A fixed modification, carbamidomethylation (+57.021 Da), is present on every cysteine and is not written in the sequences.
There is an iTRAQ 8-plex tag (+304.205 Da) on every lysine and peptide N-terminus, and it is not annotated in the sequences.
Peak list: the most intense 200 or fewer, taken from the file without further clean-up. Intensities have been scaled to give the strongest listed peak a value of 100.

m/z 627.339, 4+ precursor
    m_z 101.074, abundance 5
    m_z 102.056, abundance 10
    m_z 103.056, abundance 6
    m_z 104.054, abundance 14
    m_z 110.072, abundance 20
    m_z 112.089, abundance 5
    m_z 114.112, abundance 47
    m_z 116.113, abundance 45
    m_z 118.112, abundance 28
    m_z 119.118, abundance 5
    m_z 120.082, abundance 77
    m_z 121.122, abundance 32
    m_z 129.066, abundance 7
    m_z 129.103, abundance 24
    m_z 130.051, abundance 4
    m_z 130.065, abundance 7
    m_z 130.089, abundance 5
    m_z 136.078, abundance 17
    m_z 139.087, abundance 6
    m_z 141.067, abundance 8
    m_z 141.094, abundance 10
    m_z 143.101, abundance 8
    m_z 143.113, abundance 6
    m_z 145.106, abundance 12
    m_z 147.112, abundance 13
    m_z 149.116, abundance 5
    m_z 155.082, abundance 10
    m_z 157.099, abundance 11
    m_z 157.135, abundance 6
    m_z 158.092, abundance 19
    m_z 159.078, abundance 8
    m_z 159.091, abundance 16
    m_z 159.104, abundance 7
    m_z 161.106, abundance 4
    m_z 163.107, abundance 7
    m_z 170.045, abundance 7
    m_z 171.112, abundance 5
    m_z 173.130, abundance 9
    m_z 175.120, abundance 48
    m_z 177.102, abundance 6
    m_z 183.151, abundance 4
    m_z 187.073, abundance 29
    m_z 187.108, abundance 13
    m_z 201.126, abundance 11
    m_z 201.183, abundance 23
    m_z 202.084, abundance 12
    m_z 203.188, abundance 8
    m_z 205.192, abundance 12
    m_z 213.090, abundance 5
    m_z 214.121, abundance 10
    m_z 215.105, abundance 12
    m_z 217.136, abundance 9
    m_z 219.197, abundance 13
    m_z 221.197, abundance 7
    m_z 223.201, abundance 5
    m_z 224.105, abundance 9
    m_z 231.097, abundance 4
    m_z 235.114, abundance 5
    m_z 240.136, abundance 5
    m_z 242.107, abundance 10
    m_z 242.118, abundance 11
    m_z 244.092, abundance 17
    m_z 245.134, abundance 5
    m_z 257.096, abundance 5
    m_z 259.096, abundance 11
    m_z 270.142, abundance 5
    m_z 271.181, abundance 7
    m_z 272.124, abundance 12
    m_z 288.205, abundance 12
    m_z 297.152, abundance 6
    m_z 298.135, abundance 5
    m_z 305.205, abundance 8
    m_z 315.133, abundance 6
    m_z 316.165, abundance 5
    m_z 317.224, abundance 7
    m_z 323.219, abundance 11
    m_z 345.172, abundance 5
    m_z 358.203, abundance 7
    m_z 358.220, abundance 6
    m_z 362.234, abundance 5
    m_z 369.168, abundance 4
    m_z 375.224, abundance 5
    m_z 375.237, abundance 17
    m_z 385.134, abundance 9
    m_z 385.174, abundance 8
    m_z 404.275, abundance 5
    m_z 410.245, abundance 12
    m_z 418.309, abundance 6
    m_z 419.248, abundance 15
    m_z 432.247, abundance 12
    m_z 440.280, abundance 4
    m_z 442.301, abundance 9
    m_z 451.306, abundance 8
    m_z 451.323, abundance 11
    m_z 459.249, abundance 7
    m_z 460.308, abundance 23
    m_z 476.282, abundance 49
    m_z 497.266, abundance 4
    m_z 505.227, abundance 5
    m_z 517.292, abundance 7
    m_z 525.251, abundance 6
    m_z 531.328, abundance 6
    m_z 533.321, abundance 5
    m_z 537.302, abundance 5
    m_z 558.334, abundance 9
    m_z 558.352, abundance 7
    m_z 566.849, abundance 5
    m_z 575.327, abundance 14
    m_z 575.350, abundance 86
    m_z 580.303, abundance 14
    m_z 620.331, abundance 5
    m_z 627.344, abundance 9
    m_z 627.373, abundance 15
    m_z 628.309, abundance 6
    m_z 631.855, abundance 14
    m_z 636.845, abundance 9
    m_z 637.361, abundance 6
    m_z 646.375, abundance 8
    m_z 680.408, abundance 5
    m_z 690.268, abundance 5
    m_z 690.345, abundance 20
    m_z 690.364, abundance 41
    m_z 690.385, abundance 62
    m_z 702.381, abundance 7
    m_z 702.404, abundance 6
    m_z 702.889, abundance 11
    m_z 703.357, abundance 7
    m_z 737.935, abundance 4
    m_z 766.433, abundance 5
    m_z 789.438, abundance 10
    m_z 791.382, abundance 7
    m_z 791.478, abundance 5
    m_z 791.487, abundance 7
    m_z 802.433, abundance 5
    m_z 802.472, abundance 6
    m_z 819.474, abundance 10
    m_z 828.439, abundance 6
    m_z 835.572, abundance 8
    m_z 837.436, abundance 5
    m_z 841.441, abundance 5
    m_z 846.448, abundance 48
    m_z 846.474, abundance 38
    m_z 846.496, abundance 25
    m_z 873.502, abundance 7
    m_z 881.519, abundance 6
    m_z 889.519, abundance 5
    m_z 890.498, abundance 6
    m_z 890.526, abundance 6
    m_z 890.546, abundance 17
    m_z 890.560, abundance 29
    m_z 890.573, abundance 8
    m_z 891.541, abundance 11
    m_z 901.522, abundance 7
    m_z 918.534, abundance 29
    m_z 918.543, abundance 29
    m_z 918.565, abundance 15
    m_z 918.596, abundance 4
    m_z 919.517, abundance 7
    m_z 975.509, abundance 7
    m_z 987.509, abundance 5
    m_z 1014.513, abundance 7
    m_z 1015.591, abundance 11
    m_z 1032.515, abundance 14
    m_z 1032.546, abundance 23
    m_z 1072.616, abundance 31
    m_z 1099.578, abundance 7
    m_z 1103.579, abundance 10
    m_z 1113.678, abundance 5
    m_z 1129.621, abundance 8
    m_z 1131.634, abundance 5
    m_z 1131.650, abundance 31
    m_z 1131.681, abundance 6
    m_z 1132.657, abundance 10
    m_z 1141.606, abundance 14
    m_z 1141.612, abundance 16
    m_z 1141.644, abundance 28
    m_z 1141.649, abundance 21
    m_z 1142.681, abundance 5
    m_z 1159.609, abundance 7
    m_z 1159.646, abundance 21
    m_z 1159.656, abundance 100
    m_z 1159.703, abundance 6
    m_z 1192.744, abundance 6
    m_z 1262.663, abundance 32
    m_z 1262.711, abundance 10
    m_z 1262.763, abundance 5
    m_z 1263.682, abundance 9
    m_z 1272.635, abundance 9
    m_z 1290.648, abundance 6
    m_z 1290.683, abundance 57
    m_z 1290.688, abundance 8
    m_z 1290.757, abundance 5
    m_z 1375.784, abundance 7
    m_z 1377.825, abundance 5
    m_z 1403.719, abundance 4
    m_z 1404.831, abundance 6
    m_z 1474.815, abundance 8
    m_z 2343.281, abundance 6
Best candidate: NRPFVPGSMLAGEGVDVTSLR
Match probability: 0.99
Chemical formula: C102[13C]7H180N31[15N]O33S | Theoretical neutral mass: 2505.3316 Da | Intensity explained: 39% | Backbone bonds with an ion: 18 of 20 | Precursor neutral mass: 2505.327 Da | Stretches of unproven order: P3-F4, D16-V17
Marked peaks:
imm E	102.06
imm M	104.05
reporter	114.11
reporter	116.11
reporter	118.11
reporter	119.12
reporter	121.12
y1-NH3	158.09
y1	175.12
internal GEG	244.09
y2-NH3	271.18
internal GVD	272.12
y2	288.21
y3-NH3	358.20
y3	375.24
b4 2+	410.25
b1	419.25
y4-NH3	459.25
y4	476.28
b2-NH3	558.33
b2	575.35
precursor 4+	627.34
b9-H2O 2+	636.85
y6	690.39
b10 2+	702.38
b12 2+	766.43
y7	789.44
a4	791.49
b4	819.47
y8	846.47
a5	890.55
a5 M+1	891.54
b5-NH3	901.52
b5	918.54
y9	975.51
y10-H2O	1014.51
b6	1015.59
y10	1032.55
b7	1072.62
y11	1103.58
a8	1131.65
a8 M+1	1132.66
b8-H2O	1141.64
b8	1159.66
b9	1290.69
b11	1474.82

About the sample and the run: The sample under study is from Felis catus. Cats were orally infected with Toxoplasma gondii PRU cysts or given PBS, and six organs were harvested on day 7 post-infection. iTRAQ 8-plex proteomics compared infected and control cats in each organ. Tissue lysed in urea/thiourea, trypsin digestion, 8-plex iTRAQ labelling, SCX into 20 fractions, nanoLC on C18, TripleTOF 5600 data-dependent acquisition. Protein digestion was performed with trypsin. MS/MS acquired on TripleTOF 5600.